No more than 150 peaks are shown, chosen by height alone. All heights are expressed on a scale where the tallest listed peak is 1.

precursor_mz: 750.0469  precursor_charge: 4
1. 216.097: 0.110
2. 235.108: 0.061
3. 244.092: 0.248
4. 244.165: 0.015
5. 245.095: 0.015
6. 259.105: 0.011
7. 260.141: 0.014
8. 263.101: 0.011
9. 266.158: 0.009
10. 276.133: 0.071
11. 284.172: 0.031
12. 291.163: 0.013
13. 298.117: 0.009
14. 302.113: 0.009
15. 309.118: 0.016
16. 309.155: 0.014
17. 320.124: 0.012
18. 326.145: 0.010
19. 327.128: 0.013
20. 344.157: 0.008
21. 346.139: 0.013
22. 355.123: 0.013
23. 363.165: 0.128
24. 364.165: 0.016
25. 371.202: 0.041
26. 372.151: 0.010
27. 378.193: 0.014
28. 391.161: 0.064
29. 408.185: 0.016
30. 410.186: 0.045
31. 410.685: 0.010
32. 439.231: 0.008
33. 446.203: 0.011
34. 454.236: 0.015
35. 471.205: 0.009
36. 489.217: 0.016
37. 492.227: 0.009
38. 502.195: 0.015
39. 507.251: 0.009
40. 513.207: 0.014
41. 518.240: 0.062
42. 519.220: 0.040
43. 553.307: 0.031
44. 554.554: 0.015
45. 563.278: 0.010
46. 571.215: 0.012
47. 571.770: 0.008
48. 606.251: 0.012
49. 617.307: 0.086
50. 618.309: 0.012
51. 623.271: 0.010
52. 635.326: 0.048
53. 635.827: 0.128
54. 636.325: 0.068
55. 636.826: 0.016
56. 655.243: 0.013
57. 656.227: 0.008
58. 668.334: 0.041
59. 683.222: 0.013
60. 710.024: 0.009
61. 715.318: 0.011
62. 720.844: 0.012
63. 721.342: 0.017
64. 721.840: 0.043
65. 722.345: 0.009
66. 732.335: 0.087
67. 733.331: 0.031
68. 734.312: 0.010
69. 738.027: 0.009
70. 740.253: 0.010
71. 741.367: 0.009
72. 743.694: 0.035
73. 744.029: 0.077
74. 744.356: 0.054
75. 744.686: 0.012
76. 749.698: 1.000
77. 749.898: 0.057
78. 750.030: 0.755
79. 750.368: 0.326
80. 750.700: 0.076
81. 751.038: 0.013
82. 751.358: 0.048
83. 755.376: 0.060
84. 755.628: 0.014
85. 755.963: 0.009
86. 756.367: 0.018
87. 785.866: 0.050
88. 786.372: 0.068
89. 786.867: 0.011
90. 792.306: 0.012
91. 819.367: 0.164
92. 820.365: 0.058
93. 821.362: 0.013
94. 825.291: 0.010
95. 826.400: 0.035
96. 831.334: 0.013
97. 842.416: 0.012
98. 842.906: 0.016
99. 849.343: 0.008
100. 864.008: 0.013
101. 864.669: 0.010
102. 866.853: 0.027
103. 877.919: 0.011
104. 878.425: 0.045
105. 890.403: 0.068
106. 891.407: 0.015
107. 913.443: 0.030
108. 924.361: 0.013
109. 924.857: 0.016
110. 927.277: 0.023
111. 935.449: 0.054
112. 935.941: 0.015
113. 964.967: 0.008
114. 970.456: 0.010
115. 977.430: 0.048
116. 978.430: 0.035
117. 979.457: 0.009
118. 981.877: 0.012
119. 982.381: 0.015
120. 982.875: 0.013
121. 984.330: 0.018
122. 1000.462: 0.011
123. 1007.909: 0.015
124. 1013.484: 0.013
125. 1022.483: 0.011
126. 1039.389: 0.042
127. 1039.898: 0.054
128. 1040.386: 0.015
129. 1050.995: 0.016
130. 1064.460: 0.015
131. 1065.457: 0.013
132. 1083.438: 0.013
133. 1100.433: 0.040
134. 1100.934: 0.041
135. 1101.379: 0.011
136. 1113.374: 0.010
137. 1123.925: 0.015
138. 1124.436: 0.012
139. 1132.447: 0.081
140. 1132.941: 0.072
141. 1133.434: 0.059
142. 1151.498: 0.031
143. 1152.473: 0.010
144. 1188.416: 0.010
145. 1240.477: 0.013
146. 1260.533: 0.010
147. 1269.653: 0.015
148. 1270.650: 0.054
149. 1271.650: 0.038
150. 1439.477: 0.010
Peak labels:
ion	m/z
y2 +HK	284.17
y3 +S	371.20
y4 +M(+15.99)	518.24
y5 +V	617.31
y5^2	309.16
y6 +D	732.34
y7 +S	819.37
y7^2	410.19
y8 +A	890.40
y9 +S	977.43
y9^2	489.22
y10 +S	1064.46
y11 +S	1151.50
y15^2	831.33
y15^3	554.55
y16^2 +A	866.85
y17^2 +D	924.36
y18^2 +D	981.88
y19^2 +D	1039.39
y20^2 +W	1132.45
b3 +AGD	244.09
b4 +F	391.16
b5 +Q	519.22
b6 +S	606.25
b7 +Q	734.31
b23^2	1240.48
y2-H2O	266.16
y5-CH4SO	553.31
y6-CH4SO	668.33
y6-NH3	715.32
y8-CH4SO	826.40
y10-CH4SO	1000.46
y20-CH4SO^2	1100.43
y20-NH3^2	1123.93
b5-NH3	502.20
a3	216.10
a4	363.17
internal DF-CO	235.11
internal DF	263.10
internal FQ	276.13
internal WD	302.11
internal GDF	320.12
internal QSQ-H2O	326.15
internal QSQ	344.16
b3 isotope	245.10
a4 isotope	364.17
y7^2 isotope	410.69
y5 isotope	618.31
y6 isotope	733.33
y7 isotope	820.37
y7 2nd isotope	821.36
y8 isotope	891.41
y17^2 isotope	924.86
y9 isotope	978.43
y18^2 isotope	982.38
y18^2 2nd isotope	982.88
y19^2 isotope	1039.90
y10 isotope	1065.46
y20-CH4SO^2 isotope	1100.93
y20-NH3^2 isotope	1124.44
y20^2 isotope	1132.94
y20^2 2nd isotope	1133.43
Call: AGDFQSQWDDDAHEDESSSASDVM(+15.99)SHK
Conf.: 99%
Chemical formula: C121H173N35O53S; Calculated mass: 2996.1639 Da; Precursor error: -1.8 ppm; Explained intensity: 38%; Cleavages seen: 20 of 26; Organism: Mus musculus; Observed mass: 2996.158 Da

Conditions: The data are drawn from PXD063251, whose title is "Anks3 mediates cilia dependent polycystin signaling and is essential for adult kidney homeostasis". Material from Mus musculus was analysed. Sample details: strain: Pkd1 flox/flox; Pax8rtTA; TetOCre; material: primary kidney cell culture; extract: anti-Anks3 immunoprecipitate, 75 kDa gel band. Digestion: trypsin. The mass spectrometer was Q Exactive Plus.